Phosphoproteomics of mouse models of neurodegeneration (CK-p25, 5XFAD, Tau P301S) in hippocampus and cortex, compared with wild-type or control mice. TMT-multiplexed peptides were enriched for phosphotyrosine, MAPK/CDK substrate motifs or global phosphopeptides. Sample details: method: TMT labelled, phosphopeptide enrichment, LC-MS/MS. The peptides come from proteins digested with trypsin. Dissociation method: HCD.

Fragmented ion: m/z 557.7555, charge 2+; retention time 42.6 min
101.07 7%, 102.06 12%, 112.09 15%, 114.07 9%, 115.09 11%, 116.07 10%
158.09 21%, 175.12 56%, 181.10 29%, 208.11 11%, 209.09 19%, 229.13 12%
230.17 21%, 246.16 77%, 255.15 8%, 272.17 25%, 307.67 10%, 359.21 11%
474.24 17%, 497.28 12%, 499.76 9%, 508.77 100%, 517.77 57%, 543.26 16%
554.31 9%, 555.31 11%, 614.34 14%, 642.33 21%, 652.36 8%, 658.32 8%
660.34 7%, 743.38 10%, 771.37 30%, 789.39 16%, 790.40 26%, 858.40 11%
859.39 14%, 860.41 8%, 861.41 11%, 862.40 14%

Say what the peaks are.
102.06: imm. E
112.09: imm. R-NH3
158.09: y1-NH3
175.12: y1
229.13: y2-NH3
230.17: whole tag
246.16: y2
359.21: b1
474.24: b2
508.77: precursor-H3PO4(2+)
543.26: b3-H3PO4
642.33: b4-H3PO4
658.32: y6-H3PO4
771.37: b5-H3PO4

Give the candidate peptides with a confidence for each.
{"[TMT6plex]-EDS[Phospho]VEAR": 0.99}

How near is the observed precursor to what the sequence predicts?
From the calculated m/z, 557.7526, an error of +5.2 ppm follows.

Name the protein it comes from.
Chromogranin-A (Chga, P26339), residues 412 to 418.

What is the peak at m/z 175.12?
The annotation at m/z 175.12 is y1, which stands for the last residue (R), charge 1+.